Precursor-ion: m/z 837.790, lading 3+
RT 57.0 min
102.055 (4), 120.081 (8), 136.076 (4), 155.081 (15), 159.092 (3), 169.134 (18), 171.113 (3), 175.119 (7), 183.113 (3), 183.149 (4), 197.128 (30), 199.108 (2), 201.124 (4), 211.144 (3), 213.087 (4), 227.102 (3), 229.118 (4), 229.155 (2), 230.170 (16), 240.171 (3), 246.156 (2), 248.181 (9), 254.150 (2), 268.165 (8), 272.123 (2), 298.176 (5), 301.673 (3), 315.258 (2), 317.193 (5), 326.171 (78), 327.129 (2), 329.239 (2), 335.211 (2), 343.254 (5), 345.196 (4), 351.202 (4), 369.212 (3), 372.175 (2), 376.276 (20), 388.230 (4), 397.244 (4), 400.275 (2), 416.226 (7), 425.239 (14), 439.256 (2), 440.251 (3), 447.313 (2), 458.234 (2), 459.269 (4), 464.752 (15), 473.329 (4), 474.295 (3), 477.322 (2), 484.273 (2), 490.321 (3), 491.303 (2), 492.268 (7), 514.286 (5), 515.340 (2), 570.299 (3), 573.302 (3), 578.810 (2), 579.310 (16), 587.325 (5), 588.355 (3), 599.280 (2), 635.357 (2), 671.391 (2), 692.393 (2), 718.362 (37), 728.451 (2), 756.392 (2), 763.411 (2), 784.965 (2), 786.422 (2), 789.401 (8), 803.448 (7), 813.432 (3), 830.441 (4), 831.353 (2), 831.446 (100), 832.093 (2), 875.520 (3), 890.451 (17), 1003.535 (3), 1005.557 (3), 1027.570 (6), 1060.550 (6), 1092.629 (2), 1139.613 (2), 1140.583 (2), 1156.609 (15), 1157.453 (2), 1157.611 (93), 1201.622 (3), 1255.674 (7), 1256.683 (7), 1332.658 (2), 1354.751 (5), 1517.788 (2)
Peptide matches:
1. (tmt)-DFPEIPVEVVPGITAMQAAAAR, probability 99%
Formula: C110[13C]4H184N27[15N]O33S
Intensity explained: 77%
Protein match: Precorrin-2 C(20)-methyltransferase (cobI, A0ABX6NEV3)
Protein's organism: Oceanidesulfovibrio marinus
Observed mass: 2510.348 Da
Residues whose order the peaks leave open: P3-E4, P6-V7, A15-M16
Interpreted peaks: y1 = 175.119; y2 = 246.156; y3 = 317.193; y4 = 388.230; y5 = 459.269; y6 = 587.325; y8 = 789.401; y9 = 890.451; y10 = 1003.535; y11 = 1060.550; y12 = 1157.611; y12^2 = 579.310; y13 = 1256.683; b1 = 345.196; b2 = 492.268; b4 = 718.362; b5 = 831.446; b7 = 1027.570; b8 = 1156.609; b9 = 1255.674; b10 = 1354.751; y6-NH3 = 570.299; y12-H2O = 1139.613; y12-NH3 = 1140.583; b5-H2O = 813.432; a5 = 803.448; internal-PG = 155.081; internal-PV-CO = 169.134; internal-GI = 171.113; internal-IP-CO = 183.149; internal-PV = 197.128; internal-PE-CO = 199.108; internal-VE-CO = 201.124; internal-IP = 211.144; internal-PE = 227.102; internal-VE = 229.118; internal-VPG = 254.150; internal-PGI = 268.165; internal-PVE = 326.171; internal-PGIT = 369.212; internal-PVEV = 425.239; internal-EIPV = 439.256; internal-PGITA = 440.251; immonium E = 102.055; immonium F = 120.081; cleaved tag = 230.170

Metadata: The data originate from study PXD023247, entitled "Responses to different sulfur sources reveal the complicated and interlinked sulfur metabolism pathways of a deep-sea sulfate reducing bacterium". The sample under study is from Oceanidesulfovibrio marinus. Recorded for this sample: run type: fraction series; strain: CS1; material: cells. Enzyme used for proteolysis: trypsin. The instrument was Q Exactive Plus, and the fragmentation method was HCD.